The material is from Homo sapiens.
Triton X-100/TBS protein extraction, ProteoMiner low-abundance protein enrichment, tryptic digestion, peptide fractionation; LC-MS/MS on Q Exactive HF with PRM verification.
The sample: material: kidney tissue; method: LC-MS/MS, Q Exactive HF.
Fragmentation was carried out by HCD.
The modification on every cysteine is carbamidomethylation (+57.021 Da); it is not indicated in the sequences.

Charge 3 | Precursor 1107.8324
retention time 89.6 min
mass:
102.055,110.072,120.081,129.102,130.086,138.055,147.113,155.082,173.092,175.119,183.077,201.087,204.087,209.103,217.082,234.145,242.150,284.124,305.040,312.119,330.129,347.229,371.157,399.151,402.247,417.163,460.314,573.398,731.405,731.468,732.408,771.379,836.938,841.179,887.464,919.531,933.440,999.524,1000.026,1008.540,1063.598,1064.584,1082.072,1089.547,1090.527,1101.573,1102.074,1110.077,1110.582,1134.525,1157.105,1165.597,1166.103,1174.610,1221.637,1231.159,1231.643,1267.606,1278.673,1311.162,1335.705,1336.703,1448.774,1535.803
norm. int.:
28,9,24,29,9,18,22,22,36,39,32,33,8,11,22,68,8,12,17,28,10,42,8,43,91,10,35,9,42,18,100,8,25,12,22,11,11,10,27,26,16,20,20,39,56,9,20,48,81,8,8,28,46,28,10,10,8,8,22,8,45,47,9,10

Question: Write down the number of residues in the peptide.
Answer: The peptide has 31 residues.

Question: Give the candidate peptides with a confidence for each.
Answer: CEHCDCLQGFQLTHSLGGGTGSGMGTLLISK - 90%

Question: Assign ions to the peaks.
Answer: y1 = 147.11, y2 = 234.15, y3 = 347.23, y4 = 460.31, y5 = 573.40, y7 = 731.47, y9 = 919.53, y14 = 1278.67, y15 = 1335.71, y16 = 1448.77, y17 = 1535.80, y18++ = 836.94, y19++ = 887.46, y23++ = 1110.08, y1-H2O = 129.10, y1-NH3 = 130.09, y21-NH3++ = 999.52, y23-NH3++ = 1101.57, y24-NH3++ = 1165.60, immonium E = 102.06, immonium H = 110.07, immonium F = 120.08, y23-NH3++ iso1 = 1102.07, y23++ iso1 = 1110.58, y24-NH3++ iso1 = 1166.10, y15 iso1 = 1336.70

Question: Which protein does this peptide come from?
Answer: Tubulin beta-6 chain (TUBB6, Q9BUF5), residues 124 to 154.

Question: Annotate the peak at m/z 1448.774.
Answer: mz=1448.774; ion=y16; description=the last 16 residues (LGGGTGSGMGTLLISK), charge 1+

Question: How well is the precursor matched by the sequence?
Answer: Against the calculated m/z of 1107.8422, the error is -8.8 ppm.

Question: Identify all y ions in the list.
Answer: y1, y2, y3, y4, y5, y7, y9, y14, y15, y16, y17, y18, y19 and y23.